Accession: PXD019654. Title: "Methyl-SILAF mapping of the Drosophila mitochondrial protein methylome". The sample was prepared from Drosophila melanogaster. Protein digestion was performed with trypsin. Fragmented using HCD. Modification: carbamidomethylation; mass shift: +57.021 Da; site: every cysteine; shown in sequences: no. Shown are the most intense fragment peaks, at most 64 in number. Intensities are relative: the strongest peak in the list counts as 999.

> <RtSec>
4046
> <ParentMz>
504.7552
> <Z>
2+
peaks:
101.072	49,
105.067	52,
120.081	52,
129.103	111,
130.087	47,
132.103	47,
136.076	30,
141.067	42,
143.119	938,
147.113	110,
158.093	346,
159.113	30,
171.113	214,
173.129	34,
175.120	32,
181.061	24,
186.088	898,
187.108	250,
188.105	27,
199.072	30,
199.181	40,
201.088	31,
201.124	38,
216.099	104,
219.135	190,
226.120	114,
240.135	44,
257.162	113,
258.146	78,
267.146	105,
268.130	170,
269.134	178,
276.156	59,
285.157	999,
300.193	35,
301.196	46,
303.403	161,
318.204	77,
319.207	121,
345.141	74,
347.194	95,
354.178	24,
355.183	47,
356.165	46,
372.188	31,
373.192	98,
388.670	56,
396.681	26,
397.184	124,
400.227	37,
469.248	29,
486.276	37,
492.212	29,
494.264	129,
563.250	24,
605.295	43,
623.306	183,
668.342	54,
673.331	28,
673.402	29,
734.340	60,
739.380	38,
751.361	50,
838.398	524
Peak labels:
* 147.113 = y1 +K
* 276.156 = y2 +E
* 347.194 = y3 +A
* 494.264 = y4 +F
* 623.306 = y5 +E
* 751.361 = y6 +Q
* 838.398 = y7 +S
* 171.113 = b2 +GI
* 258.146 = b3 +S
* 129.103 = y1-H2O
* 130.087 = y1-NH3
* 605.295 = y5-H2O
* 734.340 = y6-NH3
* 240.135 = b3-H2O
* 143.119 = a2
* 345.141 = int. SQE
* 492.212 = int. SQEF
* 101.072 = immonium Q
* 120.081 = immonium F
Matches:
* GISQEFAEK 0.99
PTMs: none
Formula: C44H69N11O16
Monoisotopic mass: 1007.4924 Da
Precursor error: +3.4 ppm
Intensity explained: 36%
Bond coverage: 7 of 8
Observed mass: 1007.496 Da
Order taken from the database: G1-I2